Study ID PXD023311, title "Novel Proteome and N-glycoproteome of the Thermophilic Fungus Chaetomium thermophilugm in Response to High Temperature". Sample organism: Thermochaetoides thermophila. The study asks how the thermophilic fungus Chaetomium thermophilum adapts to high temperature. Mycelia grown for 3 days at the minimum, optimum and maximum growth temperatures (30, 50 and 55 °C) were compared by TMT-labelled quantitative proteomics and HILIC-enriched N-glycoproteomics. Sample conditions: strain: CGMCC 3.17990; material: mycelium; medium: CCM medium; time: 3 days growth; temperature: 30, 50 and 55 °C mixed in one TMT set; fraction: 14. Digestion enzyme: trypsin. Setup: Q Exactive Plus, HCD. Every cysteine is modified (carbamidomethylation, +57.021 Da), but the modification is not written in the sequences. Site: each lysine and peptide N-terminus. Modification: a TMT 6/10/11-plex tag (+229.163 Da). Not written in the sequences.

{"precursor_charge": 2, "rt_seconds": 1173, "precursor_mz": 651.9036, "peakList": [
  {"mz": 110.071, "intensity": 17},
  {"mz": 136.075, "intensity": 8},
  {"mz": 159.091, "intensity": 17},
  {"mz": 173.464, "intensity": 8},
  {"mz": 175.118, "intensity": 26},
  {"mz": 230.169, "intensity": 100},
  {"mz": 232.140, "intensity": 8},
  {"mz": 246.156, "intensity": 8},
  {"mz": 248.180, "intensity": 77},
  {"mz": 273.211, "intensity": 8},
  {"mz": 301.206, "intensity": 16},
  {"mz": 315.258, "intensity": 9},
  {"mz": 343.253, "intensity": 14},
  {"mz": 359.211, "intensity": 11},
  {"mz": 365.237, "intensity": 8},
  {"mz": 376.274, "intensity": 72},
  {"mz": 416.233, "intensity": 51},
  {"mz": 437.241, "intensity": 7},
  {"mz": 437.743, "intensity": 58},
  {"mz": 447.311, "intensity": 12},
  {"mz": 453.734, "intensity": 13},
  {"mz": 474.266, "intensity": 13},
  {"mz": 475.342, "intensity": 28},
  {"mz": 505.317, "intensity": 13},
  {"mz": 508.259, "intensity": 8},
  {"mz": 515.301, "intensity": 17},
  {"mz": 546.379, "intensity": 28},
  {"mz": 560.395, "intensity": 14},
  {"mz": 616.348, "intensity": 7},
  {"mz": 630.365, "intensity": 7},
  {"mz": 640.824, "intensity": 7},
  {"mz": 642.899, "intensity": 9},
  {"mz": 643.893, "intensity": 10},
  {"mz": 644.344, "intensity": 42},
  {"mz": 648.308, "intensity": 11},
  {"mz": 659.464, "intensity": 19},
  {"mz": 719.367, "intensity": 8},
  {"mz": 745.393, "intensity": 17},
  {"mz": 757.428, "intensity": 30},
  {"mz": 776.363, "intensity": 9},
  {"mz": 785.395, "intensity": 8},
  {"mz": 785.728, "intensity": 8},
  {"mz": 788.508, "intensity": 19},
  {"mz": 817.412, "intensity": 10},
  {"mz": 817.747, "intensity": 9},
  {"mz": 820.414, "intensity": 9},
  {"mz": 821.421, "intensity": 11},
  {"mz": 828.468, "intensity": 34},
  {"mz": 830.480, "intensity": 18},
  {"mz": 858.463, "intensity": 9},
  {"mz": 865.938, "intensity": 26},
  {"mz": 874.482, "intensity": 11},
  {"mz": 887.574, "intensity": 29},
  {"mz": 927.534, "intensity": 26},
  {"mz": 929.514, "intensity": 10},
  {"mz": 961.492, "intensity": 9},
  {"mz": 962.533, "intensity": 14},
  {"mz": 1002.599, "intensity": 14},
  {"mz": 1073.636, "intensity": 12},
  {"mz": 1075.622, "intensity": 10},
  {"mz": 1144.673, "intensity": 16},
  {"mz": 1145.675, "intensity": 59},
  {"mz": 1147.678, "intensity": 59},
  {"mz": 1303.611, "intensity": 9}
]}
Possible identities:
1. ADVEIAVK, 0.99
Molecular formula: C53[13C]8H105N11[15N]2O17 | Calculated monoisotopic mass: 1301.7960 Da | Precursor error: -2.6 ppm | Share of listed intensity explained: 43% | Bond coverage: 7 of 7 | From protein: Uncharacterized protein (CTHT_0007400, G0RYP3) | Position in protein: 847-854 | Species: Chaetomium thermophilum | Order not fixed by the main ion series: none
Fragment matches:
mz,ion
230.169,whole tag
273.211,a1
301.206,b1
376.274,y1
416.233,b2
475.342,y2
515.301,b3
546.379,y3
616.348,a4
642.899,precursor-H2O++
644.344,b4
659.464,y4
757.428,b5
788.508,y5
828.468,b6
887.574,y6
927.534,b7
1002.599,y7